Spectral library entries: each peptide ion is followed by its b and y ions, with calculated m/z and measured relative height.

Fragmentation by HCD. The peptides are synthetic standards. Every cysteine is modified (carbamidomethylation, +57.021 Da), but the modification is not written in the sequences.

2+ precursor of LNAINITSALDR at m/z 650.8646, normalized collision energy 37
'175.1190': 33 [y1]
'228.1343': 94 [b2]
'290.1459': 3 [y2]
'299.1714': 73 [b3]
'403.2299': 3 [y3]
'412.2554': 3 [b4]
'474.2671': 6 [y4]
'526.2984': 2 [b5]
'561.2991': 16 [y5]
'662.3468': 60 [y6]
'775.4308': 29 [y7]
'889.4738': 100 [y8]
'1002.5579': 29 [y9]
'1073.5950': 28 [y10]
'1187.6378': 4 [y11]

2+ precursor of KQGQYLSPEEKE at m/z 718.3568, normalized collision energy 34
'148.0604': 10 [y1]
'257.1608': 17 [b2]
'276.1554': 100 [y2]
'314.1823': 5 [b3]
'403.2138': 2 [b7 2+]
'405.1980': 43 [y3]
'442.2408': 7 [b4]
'534.2406': 7 [y4]
'605.3042': 14 [b5]
'631.2933': 93 [y5]
'644.8303': 5 [b11 2+]
'805.4203': 50 [b7]
'831.4094': 14 [y7]
'994.4728': 14 [y8]
'1031.5156': 26 [b9]
'1160.5582': 29 [b10]
'1179.5529': 29 [y10]
'1307.6113': 7 [y11]

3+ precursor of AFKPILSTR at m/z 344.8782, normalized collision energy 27
'175.1190': 13 [y1]
'182.1030': 2 [y3 2+]
'219.1128': 5 [b2]
'238.6450': 2 [y4 2+]
'276.1666': 19 [y2]
'343.7134': 13 [y6 2+]
'347.2078': 2 [b3]
'363.1987': 100 [y3]
'407.7609': 9 [y7 2+]
'444.2605': 6 [b4]
'476.2827': 42 [y4]
'557.3446': 30 [b5]
'589.3668': 6 [y5]
'686.4196': 54 [y6]

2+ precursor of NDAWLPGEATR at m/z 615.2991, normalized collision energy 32
'175.1190': 3 [y1]
'230.0771': 29 [b2]
'301.1143': 43 [b3]
'315.6639': 2 [y6 2+]
'347.2037': 3 [y3]
'487.1936': 11 [b4]
'533.2678': 3 [y5]
'600.2776': 6 [b5]
'630.3206': 100 [y6]
'743.4046': 32 [y7]
'929.4839': 24 [y8]
'1000.5211': 8 [y9]

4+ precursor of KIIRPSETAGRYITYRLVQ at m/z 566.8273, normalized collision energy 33
'147.0764': 16 [y1]
'242.1863': 2 [b2]
'246.1448': 1 [y2]
'585.3126': 1 [y15 3+]
'634.8591': 2 [y10 2+]
'637.3463': 5 [y16 3+]
'670.3777': 7 [y11 2+]
'675.0410': 76 [y17 3+]
'678.3933': 2 [y5]
'706.7443': 2 [b18 3+]
'712.7357': 100 [y18 3+]
'720.9016': 7 [y12 2+]
'779.4410': 2 [y6]
'785.4229': 1 [y13 2+]
'877.4652': 5 [y15 2+]

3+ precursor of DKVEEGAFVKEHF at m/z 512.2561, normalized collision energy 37
'166.0863': 59 [y1]
'244.1292': 47 [b2]
'280.6450': 4 [y4 2+]
'301.1450': 3 [b5 2+]
'303.1452': 100 [y2]
'330.1792': 14 [y5 2+]
'343.1976': 31 [b3]
'403.7134': 20 [y6 2+]
'432.1878': 36 [y3]
'439.2320': 6 [y7 2+]
'467.7427': 16 [y8 2+]
'472.2402': 10 [b4]
'532.2640': 13 [y9 2+]
'560.2827': 82 [y4]
'596.7853': 14 [y10 2+]
'601.2828': 7 [b5]
'646.3195': 12 [y11 2+]
'658.3043': 16 [b6]
'659.3511': 60 [y5]
'685.3409': 3 [b12 2+]
'729.3414': 19 [b7]
'806.4196': 38 [y6]
'876.4098': 6 [b8]
'877.4567': 8 [y7]
'934.4781': 25 [y8]
'1063.5208': 16 [y9]
'1192.5634': 4 [y10]

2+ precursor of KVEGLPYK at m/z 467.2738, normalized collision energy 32
'147.1128': 42 [y1]
'228.1707': 6 [b2]
'310.1761': 19 [y2]
'357.2133': 4 [b3]
'407.2289': 100 [y3]
'414.2347': 1 [b4]
'520.3130': 4 [y4]
'527.3188': 35 [b5]
'577.3344': 17 [y5]
'624.3715': 5 [b6]
'706.3770': 57 [y6]
'787.4349': 9 [b7]
'805.4454': 44 [y7]